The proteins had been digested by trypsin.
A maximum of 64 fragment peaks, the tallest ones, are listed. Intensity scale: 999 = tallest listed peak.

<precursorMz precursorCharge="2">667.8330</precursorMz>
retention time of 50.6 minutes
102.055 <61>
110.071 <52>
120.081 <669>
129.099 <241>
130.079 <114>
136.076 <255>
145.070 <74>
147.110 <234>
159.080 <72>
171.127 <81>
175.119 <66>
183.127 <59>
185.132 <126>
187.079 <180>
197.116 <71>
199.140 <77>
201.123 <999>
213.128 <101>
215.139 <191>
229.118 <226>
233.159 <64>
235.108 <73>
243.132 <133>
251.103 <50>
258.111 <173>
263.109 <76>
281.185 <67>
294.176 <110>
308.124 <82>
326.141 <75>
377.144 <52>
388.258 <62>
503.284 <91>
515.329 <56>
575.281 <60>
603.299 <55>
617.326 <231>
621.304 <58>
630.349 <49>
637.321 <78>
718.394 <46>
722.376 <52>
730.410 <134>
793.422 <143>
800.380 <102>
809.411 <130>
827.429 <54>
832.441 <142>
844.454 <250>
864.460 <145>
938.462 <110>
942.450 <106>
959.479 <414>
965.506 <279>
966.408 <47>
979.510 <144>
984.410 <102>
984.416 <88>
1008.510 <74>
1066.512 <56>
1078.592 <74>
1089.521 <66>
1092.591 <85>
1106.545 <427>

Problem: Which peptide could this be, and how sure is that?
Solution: DIFDNLNDQLK
How sure: 0.99

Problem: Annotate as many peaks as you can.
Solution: imm. F at 120.081 | y1 at 147.110 | a2 at 201.123 | b2 at 229.118 | internal FDN at 377.144 | y3 at 388.258 | y4 at 503.284 | y5 at 617.326 | y6 at 730.410 | y7-NH3 at 827.429 | y7 at 844.454 | y8-NH3 at 942.450 | y8 at 959.479 | y9-NH3 at 1089.521 | y9 at 1106.545
Further peaks fit a co-eluting peptide: ELLFNEIETVK (2+, m/z 667.86): b2 at 243.132 | y6 at 718.394 | y7 at 832.441 | y8 at 979.510 | y9 at 1092.591